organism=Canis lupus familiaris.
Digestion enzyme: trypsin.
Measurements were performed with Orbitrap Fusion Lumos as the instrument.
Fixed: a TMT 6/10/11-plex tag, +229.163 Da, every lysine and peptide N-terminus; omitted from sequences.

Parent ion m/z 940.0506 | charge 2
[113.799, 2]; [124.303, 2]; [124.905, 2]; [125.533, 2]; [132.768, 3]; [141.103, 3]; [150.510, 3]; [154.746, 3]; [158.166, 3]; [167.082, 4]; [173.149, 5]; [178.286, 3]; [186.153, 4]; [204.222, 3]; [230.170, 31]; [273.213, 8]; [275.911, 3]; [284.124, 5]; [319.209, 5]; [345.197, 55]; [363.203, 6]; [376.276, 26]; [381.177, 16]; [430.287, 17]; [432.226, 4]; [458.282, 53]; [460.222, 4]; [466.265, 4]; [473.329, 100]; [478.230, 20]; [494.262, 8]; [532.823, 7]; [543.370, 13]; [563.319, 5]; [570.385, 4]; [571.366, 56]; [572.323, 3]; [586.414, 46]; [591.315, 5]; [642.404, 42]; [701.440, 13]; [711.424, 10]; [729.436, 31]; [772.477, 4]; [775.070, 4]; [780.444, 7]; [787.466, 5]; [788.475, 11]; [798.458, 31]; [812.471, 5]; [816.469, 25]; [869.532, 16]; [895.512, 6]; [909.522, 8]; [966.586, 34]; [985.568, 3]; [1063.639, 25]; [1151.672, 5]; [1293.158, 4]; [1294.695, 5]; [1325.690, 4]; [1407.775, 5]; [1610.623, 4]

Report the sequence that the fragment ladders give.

The precursor appears at m/z 940.0506 with charge 2+; its neutral mass is 1878.087 Da.

Reading from the C-terminal end, the y series starts at water plus a proton (19.018):
y1 376.276: +357.258 = K(+229.16)
y2 473.329: +97.053 = P
y3 586.414: +113.085 = L/I
y4 701.440: +115.026 = D
y5 772.477: +71.037 = A
y6 869.532: +97.055 = P
y7 966.586: +97.054 = P
y8 1063.639: +97.053 = P
Delta mass, final y ion to intact peptide (MH+): 815.45 = an unresolved gap

We read the b series from the N-terminus, starting from a proton (1.007):
b1 345.197: +344.190 = D with the terminal +229.16
b2 458.282: +113.085 = L/I
b3 571.366: +113.084 = L/I
b4 642.404: +71.038 = A
b5 729.436: +87.032 = S
b6 816.469: +87.033 = S

matched_peptide = DLLASSPPPADLPK; calculated_mass = 1878.087 Da. Caveat: nothing in these steps tells L from I.

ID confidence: 99%
Fragment matches: [(473.33, "y2"), (571.37, "b3"), (345.20, "b1"), (458.28, "b2"), (586.41, "y3"), (642.40, "b4"), (966.59, "y7"), (230.17, "cleaved tag"), (798.46, "b6-H2O"), (729.44, "b5"), (376.28, "y1"), (816.47, "b6"), (1063.64, "y8"), (478.23, "internal PPPAD"), (430.29, "a2"), (381.18, "internal PPAD"), (869.53, "y6"), (543.37, "a3"), (701.44, "y4"), (788.48, "a6"), (494.26, "internal PPADL"), (363.20, "internal PPPA"), (895.51, "b7-H2O"), (591.32, "internal PPPADL"), (284.12, "internal PAD"), (772.48, "y5")]